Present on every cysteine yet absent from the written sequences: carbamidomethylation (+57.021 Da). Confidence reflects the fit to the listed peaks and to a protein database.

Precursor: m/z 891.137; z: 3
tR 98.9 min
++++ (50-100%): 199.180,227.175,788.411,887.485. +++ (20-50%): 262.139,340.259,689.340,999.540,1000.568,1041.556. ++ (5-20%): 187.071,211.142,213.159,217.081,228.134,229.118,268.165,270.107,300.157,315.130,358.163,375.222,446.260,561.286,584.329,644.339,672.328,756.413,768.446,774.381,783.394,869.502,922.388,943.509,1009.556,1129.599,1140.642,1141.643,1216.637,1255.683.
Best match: ILLLDEATSALDAESELVVQDALDK 99%
Calculated mass: 2670.3851 Da; Bonds covered: 16 of 24; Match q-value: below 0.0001; Source protein: ABC transporter (PHATRDRAFT_21548, B7G341); Observed mass: 2670.389 Da
Labelled peaks: 788.411: y7+, 227.175: b2+, 887.485: y8+, 199.180: a2+, 340.259: b3+, 1000.568: y9+, 689.340: y6+, 262.139: y2+, 561.286: y5+, 1216.637: y11+, 315.130: int(QDA), 1009.556: b10-H2O+, 768.446: b7+, 446.260: y4+, 375.222: y3+, 1141.643: b11+ iso1, 213.159: int(LV), 187.071: int(DA), 869.502: b8+, 1129.599: y10+, 358.163: int(LDE), 1140.642: b11+, 228.134: int(VQ), 1255.683: b12+, 217.081: int(ES), 229.118: int(LD)

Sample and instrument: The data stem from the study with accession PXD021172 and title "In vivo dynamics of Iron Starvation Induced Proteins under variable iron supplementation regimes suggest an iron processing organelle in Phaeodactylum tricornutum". The sample comes from Phaeodactylum tricornutum. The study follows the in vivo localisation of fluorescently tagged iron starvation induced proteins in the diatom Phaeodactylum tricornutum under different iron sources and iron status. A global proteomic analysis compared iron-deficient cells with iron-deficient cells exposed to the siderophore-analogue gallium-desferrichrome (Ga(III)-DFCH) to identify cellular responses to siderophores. Proteolytic enzyme: trypsin. Source instrument: Q Exactive Plus.